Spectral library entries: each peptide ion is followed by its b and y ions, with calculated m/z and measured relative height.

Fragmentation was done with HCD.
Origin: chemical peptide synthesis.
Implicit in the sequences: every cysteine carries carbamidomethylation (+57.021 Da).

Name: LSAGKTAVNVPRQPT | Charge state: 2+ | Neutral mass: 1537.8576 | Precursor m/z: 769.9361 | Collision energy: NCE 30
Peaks
{120.066, 20} y_1; {201.123, 60} b_2; {217.118, 130} y_2; {272.160, 20} b_3; {329.182, 110} b_4; {345.177, 20} y_3
{457.277, 240} b_5; {501.278, 40} y_4; {558.325, 230} b_6; {597.851, 50} b_12++; {598.331, 1000} y_5; {605.849, 110} y_11++
{629.362, 170} b_7; {634.359, 190} y_12++; {661.881, 180} b_13++; {669.878, 260} y_13++; {697.399, 200} y_6; {713.394, 200} y_14++
{728.430, 150} b_8; {811.442, 560} y_7; {842.473, 60} b_9; {910.510, 370} y_8; {941.541, 190} b_10; {981.548, 460} y_9
{1082.595, 790} y_10; {1194.695, 30} b_12; {1210.690, 40} y_11; {1267.712, 50} y_12; {1322.754, 40} b_13; {1338.749, 40} y_13

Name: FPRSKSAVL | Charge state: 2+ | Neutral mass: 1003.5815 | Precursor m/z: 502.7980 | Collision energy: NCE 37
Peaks
{132.102, 240} y_1; {231.170, 280} y_2; {245.128, 50} b_2; {308.682, 60} b_5++; {352.198, 200} b_6++; {387.716, 580} b_7++
{401.230, 140} b_3; {429.264, 30} y_8++; {437.251, 170} b_8++; {488.262, 80} b_4; {616.357, 520} b_5; {703.389, 270} b_6
{760.468, 40} y_7; {774.426, 1000} b_7; {857.520, 110} y_8; {873.494, 170} b_8

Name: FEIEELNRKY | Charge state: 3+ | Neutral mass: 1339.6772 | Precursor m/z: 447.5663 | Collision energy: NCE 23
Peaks
{182.081, 40} y_1; {277.118, 190} b_2; {347.206, 20} y_5++; {411.727, 30} y_6++; {476.248, 130} y_7++; {532.790, 1000} y_8++
{580.309, 40} b_9++; {597.312, 400} y_9++; {693.404, 20} y_5; {822.447, 30} y_6; {951.489, 20} y_7